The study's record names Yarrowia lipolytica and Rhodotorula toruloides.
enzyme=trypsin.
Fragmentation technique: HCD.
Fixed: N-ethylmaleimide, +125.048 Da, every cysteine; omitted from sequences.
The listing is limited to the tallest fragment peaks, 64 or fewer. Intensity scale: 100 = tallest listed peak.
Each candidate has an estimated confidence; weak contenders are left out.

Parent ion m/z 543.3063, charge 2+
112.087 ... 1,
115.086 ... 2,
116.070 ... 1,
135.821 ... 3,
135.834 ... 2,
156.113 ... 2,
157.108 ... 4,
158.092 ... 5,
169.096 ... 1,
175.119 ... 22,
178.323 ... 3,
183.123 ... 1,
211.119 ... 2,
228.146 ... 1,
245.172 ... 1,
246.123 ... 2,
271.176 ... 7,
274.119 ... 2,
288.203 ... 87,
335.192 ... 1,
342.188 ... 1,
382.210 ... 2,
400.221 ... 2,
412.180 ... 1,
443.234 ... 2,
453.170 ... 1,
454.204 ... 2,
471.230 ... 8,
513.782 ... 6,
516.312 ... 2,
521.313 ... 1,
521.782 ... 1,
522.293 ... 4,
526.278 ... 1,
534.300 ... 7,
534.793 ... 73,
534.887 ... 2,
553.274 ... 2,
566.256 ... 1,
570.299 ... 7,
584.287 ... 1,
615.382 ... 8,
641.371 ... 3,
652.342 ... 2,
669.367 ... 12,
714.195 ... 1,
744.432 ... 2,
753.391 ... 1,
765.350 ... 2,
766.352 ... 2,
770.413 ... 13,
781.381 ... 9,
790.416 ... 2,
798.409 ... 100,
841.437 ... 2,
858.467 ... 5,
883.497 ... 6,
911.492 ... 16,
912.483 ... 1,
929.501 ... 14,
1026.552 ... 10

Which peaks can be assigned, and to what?
immonium R-NH3 at 112.09 | y1-H2O at 157.11 | y1-NH3 at 158.09 | y1 at 175.12 | b2-NH3 at 211.12 | b2 at 228.15 | y2-NH3 at 271.18 | y2 at 288.20 | b3 at 342.19 | y3-NH3 at 400.22 | a4 at 443.23 | b4-NH3 at 454.20 | b4 at 471.23 | y4 at 516.31 | parent-H2O^2+ at 534.30 | parent-NH3^2+ at 534.79 | b5-NH3 at 553.27 | b5 at 570.30 | y5 at 615.38 | a6 at 641.37 | b6-NH3 at 652.34 | b6 at 669.37 | a7 at 770.41 | b7-NH3 at 781.38 | b7 at 798.41 | y7-NH3 at 841.44 | y7 at 858.47 | a8 at 883.50 | b8 at 911.49 | y8-NH3 at 912.48 | y8 at 929.50

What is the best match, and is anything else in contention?
RANEVVELR
Estimated confidence: 99%
Lower-ranked matches: n/a

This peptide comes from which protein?
glutamine--tRNA ligase (RHTO0S_06e09406g, A0A061B4Y7, Rhodotorula toruloides), residues 751 to 759; number of other genes with the same peptide: 2.

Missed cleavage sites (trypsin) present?
1 altogether: after R1.

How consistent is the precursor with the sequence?
Calculated m/z: 543.3067; error: -0.8 ppm.

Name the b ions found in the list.
b2, b3, b4, b5, b6, b7 and b8.